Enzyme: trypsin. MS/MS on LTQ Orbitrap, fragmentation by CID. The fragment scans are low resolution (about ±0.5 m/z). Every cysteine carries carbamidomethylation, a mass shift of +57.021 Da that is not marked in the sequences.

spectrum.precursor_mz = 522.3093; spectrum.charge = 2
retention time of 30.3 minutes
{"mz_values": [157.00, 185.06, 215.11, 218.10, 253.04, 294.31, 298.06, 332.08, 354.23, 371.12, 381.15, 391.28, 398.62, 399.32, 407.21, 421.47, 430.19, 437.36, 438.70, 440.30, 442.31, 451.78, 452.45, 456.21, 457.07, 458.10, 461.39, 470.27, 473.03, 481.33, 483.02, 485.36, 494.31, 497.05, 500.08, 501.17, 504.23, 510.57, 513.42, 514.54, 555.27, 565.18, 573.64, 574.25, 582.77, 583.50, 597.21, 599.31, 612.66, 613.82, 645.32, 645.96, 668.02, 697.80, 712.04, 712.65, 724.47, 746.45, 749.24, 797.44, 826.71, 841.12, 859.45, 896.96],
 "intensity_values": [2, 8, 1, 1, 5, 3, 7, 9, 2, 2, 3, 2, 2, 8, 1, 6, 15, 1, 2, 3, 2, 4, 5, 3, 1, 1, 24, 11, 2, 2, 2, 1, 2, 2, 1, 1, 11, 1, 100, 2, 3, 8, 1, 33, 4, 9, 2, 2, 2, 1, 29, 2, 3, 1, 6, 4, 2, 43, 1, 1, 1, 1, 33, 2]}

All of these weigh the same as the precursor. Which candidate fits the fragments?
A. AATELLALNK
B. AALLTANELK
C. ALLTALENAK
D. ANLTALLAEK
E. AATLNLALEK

Candidate C.

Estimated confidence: firm, 99%
Identified fragments: 157.00 [a2]; 185.06 [b2]; 298.06 [b3]; 332.08 [y3]; 371.12 [a4]; 381.15 [b4-18]; 399.32 [b4]; 430.19 [y8^2+]; 442.31 [a5]; 452.45 [b5-18]; 461.39 [y4]; 470.27 [b5]; 513.42 [p-18^2+]; 555.27 [a6]; 565.18 [b6-18]; 574.25 [y5]; 583.50 [b6]; 645.32 [y6]; 746.45 [y7]; 859.45 [y8]